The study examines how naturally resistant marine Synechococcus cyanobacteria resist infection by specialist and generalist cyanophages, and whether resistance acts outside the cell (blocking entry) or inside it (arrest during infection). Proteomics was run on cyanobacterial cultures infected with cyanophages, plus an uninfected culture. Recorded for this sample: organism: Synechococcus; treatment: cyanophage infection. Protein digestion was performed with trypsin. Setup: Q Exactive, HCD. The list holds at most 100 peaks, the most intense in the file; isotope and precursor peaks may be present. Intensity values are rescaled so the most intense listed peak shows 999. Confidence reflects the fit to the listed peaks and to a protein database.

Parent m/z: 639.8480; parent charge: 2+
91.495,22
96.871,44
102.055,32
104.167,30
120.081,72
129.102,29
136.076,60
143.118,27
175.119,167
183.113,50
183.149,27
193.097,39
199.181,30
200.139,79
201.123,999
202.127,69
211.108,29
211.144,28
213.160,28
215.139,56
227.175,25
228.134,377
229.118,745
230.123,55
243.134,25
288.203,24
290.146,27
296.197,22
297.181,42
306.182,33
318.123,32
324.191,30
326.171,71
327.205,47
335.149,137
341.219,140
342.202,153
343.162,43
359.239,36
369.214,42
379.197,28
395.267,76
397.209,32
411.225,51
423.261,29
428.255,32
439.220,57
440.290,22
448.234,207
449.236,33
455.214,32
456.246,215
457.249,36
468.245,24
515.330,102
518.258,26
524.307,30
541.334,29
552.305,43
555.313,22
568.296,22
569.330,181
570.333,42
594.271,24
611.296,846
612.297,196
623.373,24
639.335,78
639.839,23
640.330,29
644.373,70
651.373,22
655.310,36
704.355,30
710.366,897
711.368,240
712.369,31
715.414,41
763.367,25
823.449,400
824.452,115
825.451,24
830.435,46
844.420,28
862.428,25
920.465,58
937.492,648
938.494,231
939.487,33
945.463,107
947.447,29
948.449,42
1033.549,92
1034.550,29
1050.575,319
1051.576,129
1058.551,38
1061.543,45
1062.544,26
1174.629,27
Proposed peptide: DILNLVYLC[Carbamidomethyl]R [confident, 99%]
Modified residues: carbamidomethylation on C9; Error: +1.0 ppm; Explained intensity: 80%; Cleavages seen: 8 of 9; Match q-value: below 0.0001; Residues whose order the peaks leave open: D1-I2
Assignments: 175.119 y1, 335.149 y2, 448.234 y3, 611.296 y4, 710.366 y5, 823.449 y6, 937.492 y7, 1050.575 y8, 229.118 b2, 342.202 b3, 456.246 b4, 569.330 b5, 318.123 y2-NH3, 594.271 y4-NH3, 920.465 y7-NH3, 1033.549 y8-NH3, 211.108 b2-H2O, 324.191 b3-H2O, 439.220 b4-NH3, 552.305 b5-NH3, 651.373 b6-NH3, 201.123 a2, 541.334 a5, 199.181 int(IL-CO), 200.139 int(LN-CO), 213.160 int(LV), 227.175 int(IL), 228.134 int(LN), 327.205 int(NLV), 341.219 int(ILN), 440.290 int(LNLV), 136.076 imm Y, 202.127 a2 M+1, 230.123 b2 M+1, 449.236 y3 M+1, 457.249 b4 M+1, 570.333 b5 M+1, 612.297 y4 M+1, 711.368 y5 M+1, 712.369 y5 M+2, 824.452 y6 M+1, 825.451 y6 M+2, 938.494 y7 M+1, 1034.550 y8-NH3 M+1, 1051.576 y8 M+1
Further peaks fit a co-eluting peptide: EIATAYNVLDDAEGVALR (3+, m/z 640.66): 243.134 b2, 288.203 y2, 359.239 y3, 515.330 y5, 644.373 y6, 715.414 y7, 763.367 b7, 830.435 y8, 862.428 b8, 945.463 y9, 1058.551 y10